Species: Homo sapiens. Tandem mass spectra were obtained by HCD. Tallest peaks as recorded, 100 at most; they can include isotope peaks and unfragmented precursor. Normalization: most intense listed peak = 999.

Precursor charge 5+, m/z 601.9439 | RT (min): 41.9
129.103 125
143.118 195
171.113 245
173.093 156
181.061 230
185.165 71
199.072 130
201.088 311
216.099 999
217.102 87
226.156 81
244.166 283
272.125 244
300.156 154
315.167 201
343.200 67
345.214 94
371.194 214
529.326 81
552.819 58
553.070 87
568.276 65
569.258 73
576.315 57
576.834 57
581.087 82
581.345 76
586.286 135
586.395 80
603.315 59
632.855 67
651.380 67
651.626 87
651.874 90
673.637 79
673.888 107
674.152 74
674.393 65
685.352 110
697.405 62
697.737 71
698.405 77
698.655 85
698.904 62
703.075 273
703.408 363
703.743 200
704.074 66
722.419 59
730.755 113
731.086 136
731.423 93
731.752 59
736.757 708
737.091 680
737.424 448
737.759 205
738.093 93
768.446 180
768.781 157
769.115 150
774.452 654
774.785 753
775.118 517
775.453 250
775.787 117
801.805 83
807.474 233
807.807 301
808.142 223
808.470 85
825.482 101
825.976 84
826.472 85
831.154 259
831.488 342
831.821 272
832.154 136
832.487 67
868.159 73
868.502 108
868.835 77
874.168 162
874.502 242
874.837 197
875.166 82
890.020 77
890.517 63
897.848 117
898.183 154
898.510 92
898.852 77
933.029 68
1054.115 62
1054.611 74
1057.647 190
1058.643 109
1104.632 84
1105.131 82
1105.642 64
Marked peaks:
129.103: y1-H2O
143.118: internal VA-CO
171.113: internal VA
173.093: internal AE-CO
199.072: b2-NH3
201.088: internal AE
216.099: b2
217.102: b2 iso1
226.156: y2-H2O
244.166: y2
272.125: internal AEA
300.156: internal VAE
315.167: b3
345.214: y3
371.194: internal VAEA
529.326: y9^2+
568.276: b6-H2O
569.258: b6-NH3
586.286: b6
586.395: y5
685.352: b7
703.075: y18^3+
703.408: y18^3+ iso1
703.743: y18^3+ iso2
704.074: y18^3+ iso3
736.757: y19^3+
737.091: y19^3+ iso1
737.424: y19^3+ iso2
737.759: y19^3+ iso3
774.452: y20^3+
774.785: y20^3+ iso1
775.118: y20^3+ iso2
775.453: y20^3+ iso3
807.474: y21^3+
807.807: y21^3+ iso1
808.142: y21^3+ iso2
808.470: y21^3+ iso3
831.154: y22^3+
831.488: y22^3+ iso1
831.821: y22^3+ iso2
832.154: y22^3+ iso3
874.168: y23^3+
874.502: y23^3+ iso1
874.837: y23^3+ iso2
875.166: y23^3+ iso3
890.020: y15^2+
890.517: y15^2+ iso1
897.848: y24^3+
898.183: y24^3+ iso1
898.510: y24^3+ iso2
898.852: y24^3+ iso3
1054.115: y18^2+
1054.611: y18^2+ iso1
1057.647: y9
1058.643: y9 iso1
1104.632: y19^2+
1105.131: y19^2+ iso1
1105.642: y19^2+ iso2
Interpretation: SQVAEAVLTSQLKAHQEKPNFIIKTPK - 99%
Mods: none
Error: +4.0 ppm
From protein: Histidine--tRNA ligase, mitochondrial (HARS2, P49590)
Order not fixed by the main ion series: S1-Q2, S10-L12, K13-K18, P19-I22, I23-K24, P26-K27